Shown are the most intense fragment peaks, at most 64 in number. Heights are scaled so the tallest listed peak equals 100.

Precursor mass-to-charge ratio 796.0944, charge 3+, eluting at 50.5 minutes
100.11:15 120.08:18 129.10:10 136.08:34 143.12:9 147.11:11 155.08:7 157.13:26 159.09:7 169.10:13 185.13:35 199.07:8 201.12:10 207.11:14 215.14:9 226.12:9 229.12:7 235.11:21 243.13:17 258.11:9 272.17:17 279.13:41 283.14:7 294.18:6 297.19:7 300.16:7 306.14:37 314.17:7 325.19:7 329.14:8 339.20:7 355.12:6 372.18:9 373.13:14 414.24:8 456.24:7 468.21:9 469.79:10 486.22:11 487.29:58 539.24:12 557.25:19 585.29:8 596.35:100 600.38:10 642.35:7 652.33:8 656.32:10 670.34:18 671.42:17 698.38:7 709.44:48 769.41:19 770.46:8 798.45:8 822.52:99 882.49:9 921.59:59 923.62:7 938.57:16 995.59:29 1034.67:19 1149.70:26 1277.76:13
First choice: SFAVTGVEPSVM[Oxidation]GIGPAVAIPAATK
How sure: 90%
Modifications: oxidation on M12
Molecular formula: C107H176N26O33S
Calculated mass: 2385.2614 Da
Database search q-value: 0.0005
Peak labels: y1 +K = 147.11; y5 = 487.29; y6 +I = 600.38; y10 = 938.57; y10(2+) = 469.79; y11 +G = 995.59; y17(2+) = 798.45; b2 +SF = 235.11; b3 +A = 306.14; y1-H2O = 129.10; a2 = 207.11; int(GPA) = 226.12; int(GIGP) = 325.19; int(IGPA) = 339.20; imm. F = 120.08
Probable second peptide in the scan: ALEGADLVIIPAGVPR, 2+, precursor 795.97. Ions: b2 = 185.13; y2 = 272.17; b3 = 314.17; b6 = 557.25; y6 = 596.35; b7 = 670.34; y7 = 709.44; b8 = 769.41; y8 = 822.52; b9 = 882.49; y9 = 921.59; y10 = 1034.67; y11 = 1149.70; y13 = 1277.76

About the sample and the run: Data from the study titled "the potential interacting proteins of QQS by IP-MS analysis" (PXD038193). The specimen is from Arabidopsis thaliana. The sample: material: anthers; time: flower stage 12-15; genotype: QQS overexpression (35S:QQS-Flag); extract: anti-FLAG immunoprecipitation. Cleaved with trypsin. The measurements used LTQ as the mass spectrometer and HCD for fragmentation.